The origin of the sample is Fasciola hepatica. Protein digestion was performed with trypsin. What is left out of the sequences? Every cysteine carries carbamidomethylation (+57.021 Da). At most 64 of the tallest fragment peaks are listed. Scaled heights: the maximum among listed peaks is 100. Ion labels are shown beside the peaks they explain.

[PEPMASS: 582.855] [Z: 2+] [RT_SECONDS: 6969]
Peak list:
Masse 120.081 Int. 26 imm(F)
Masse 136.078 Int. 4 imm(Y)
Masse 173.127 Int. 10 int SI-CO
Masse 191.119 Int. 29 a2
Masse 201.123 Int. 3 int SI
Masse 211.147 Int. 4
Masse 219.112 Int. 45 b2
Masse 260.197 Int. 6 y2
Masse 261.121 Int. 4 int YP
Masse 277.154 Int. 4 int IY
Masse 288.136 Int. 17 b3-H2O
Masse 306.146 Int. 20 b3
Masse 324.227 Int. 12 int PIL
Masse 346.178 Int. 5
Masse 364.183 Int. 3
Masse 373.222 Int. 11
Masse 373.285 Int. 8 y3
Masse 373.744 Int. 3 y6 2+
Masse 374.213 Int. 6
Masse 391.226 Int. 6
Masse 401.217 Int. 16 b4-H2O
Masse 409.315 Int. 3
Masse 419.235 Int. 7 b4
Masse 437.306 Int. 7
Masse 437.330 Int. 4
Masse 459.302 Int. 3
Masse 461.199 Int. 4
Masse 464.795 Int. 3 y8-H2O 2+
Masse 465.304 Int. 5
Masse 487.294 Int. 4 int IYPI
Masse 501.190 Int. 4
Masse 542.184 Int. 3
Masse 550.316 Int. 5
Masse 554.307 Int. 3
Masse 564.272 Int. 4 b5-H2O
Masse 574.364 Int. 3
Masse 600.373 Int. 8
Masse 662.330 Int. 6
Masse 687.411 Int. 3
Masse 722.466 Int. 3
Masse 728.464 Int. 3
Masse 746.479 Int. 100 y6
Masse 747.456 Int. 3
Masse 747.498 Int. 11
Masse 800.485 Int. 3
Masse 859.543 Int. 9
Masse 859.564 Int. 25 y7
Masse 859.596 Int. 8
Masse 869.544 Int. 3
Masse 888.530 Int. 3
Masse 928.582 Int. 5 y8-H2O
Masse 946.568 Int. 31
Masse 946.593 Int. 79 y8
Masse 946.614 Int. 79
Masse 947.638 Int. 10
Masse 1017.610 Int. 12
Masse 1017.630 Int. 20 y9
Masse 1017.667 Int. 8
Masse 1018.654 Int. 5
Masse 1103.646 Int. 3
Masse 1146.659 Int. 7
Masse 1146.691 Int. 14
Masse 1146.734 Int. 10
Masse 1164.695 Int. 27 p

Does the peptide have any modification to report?
No.

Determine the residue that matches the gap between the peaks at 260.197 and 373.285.
Between the peaks lies a gap of 113.088, matching leucine or isoleucine (L/I), for which the residue mass is 113.084.

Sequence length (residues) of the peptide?
Length: 10 residues.

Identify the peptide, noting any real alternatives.
FASIYPILLK
Estimated confidence: 99%
Other possibilities: none

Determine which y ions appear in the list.
y2, y3, y6, y7, y8 and y9.

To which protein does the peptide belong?
Uncharacterized protein (D915_005063, A0A4E0S186), residues 161 to 170.

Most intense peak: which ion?
m/z: 746.479 | Ion: y6 | Description: the last 6 residues (YPILLK), charge 1+